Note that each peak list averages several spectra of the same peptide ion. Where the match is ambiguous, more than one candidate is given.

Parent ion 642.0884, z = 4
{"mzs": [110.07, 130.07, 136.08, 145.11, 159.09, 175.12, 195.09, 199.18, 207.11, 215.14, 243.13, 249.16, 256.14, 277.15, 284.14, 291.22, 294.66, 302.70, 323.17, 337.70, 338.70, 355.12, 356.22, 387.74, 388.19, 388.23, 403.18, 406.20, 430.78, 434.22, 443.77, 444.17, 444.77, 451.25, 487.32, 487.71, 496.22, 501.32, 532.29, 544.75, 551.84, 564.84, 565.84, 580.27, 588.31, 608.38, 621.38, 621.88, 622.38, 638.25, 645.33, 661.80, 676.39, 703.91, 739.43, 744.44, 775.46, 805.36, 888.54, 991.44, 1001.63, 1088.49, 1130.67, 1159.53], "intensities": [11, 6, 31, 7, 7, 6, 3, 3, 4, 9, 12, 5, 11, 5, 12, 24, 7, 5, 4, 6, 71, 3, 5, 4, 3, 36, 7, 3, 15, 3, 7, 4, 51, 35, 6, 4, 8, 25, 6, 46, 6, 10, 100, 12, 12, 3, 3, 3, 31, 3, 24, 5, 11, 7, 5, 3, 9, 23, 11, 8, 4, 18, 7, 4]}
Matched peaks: y1 +K(+144.10) 291.22, y2 +C(+57.02) 451.25, y3 +H 588.31, y3++ 294.66, y4 +G 645.33, y4++ 323.17, y5 +C(+57.02) 805.36, y5++ 403.18, y6 +W 991.44, y6++ 496.22, y7 +P 1088.49, y7++ 544.75, y8 +A 1159.53, y8++ 580.27, y9++ +Y 661.80, b4 676.39, b4++ 338.70, b5 +V 775.46, b5++ 388.23, b6 +L 888.54, b6++ 444.77, b7 +I 1001.63, b7++ 501.32, b8 +E 1130.67, b8++ 565.84, b9++ +I 622.38, b10++ +Y 703.91, b11++ +A 739.43, y2-NH3 434.22, y6-NH3++ 487.71, internal GH 195.09, internal IE-CO 215.14, internal IE 243.13, internal IY-CO 249.16, internal PW-CO 256.14, internal IY 277.15, internal PW 284.14, internal C(+57.02)GH 355.12, internal LIE 356.22, internal EIY-H2O 388.19, internal EIY 406.20, internal PWC(+57.02) 444.17, internal PWC(+57.02)GH 638.25, imm. H 110.07, imm. Y 136.08, imm. W 159.09, whole tag 145.11
Sequence: (+144.10)-SGK(+144.10)DVLIEIYAPWC(+57.02)GHC(+57.02)K(+144.10)
Probability correct: 0.99
PTMs: an iTRAQ 4-plex tag on the N-terminus, an iTRAQ 4-plex tag on K3, carbamidomethylation on C14, carbamidomethylation on C17 and an iTRAQ 4-plex tag on K18
Share of listed intensity explained: 88%

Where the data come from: In terms of species, the sample is from Plasmodium falciparum. Which fragmentation method? HCD.